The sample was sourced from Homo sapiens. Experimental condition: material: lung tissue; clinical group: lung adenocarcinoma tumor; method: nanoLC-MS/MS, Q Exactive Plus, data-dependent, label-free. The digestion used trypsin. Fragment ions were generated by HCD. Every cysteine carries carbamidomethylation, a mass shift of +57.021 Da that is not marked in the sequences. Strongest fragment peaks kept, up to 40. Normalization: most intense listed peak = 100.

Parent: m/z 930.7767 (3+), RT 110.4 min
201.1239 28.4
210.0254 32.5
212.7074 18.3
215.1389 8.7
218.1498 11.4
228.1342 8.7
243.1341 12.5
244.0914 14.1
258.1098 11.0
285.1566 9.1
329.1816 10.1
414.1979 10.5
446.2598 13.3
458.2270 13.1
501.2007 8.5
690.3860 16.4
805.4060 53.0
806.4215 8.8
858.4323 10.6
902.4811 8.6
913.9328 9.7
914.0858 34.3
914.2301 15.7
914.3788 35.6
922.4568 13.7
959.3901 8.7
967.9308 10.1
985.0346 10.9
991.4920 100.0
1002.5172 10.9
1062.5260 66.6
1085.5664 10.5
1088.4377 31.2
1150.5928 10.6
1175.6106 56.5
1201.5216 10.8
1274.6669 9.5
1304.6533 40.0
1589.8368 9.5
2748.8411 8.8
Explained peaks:
b2	201.1239
int EI-CO	215.1389
y2	218.1498
int NL	228.1342
int EI	243.1341
int EN	244.0914
int QE	258.1098
int IGN	285.1566
b3	329.1816
int EIGN	414.1979
y4	446.2598
b4	458.2270
y6	690.3860
y7	805.4060
b8	959.3901
y8	991.4920
y9	1062.5260
b9	1088.4377
y10	1175.6106
b10	1201.5216
y11	1304.6533
Assignment: SLQENEEEEIGNLELAWDMLDLAK at M+1
Estimated probability: 85%
Could also be: something else 15%
Elemental formula: C120H189N29O45S
Calculated monoisotopic mass: 2788.3113 Da
Bond coverage: 14 of 23
Protein: Nuclear autoantigenic sperm protein (NASP, P49321)
Location: 503-526
Species: Homo sapiens